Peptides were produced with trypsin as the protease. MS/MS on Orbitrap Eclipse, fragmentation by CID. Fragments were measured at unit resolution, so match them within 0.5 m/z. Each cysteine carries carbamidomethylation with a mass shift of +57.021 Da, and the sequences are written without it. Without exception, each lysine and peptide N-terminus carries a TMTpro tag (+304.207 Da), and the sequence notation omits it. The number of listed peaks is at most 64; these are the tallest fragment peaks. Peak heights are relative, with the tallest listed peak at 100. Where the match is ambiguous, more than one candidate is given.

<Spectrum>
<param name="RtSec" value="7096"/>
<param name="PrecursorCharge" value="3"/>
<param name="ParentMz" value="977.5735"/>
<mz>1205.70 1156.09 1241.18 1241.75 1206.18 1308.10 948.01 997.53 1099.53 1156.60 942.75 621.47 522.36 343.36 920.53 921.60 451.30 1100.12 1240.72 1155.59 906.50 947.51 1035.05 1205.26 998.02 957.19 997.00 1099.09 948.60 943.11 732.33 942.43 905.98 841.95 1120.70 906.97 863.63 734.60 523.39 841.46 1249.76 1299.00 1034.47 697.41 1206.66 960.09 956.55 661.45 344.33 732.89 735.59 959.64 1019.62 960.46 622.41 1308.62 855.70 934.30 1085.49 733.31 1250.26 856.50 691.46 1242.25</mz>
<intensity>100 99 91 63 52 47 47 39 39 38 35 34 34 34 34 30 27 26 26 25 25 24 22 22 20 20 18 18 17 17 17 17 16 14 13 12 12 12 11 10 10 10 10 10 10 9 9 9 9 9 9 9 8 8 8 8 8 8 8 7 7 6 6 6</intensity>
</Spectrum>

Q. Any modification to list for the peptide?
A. No, nothing to report.

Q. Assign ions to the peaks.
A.
y1 +K: 451.30
y2 +A: 522.36
y3 +V: 621.47
y5 +EI: 863.63
y6 +G: 920.53
y7 +V: 1019.62
y8 +T: 1120.70
y9 +E: 1249.76
b11^2+: 841.95
b12^2+ +E: 905.98
b13^2+ +T: 956.55
b15^2+ +VG: 1035.05
b16^2+ +E: 1099.53
b17^2+ +I: 1156.09
b18^2+ +V: 1205.26
b19^2+ +A: 1241.18
y4 or y11^2+: 734.60
y16^2+ or b13-H2O^2+: 947.51
y2 isotope: 523.39
y3 isotope: 622.41

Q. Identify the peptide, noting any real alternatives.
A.
* KDADAVLAAFAETVGEIVAK	high, 99%

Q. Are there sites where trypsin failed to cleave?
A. Yes, 1; the enzyme did not cut after K1.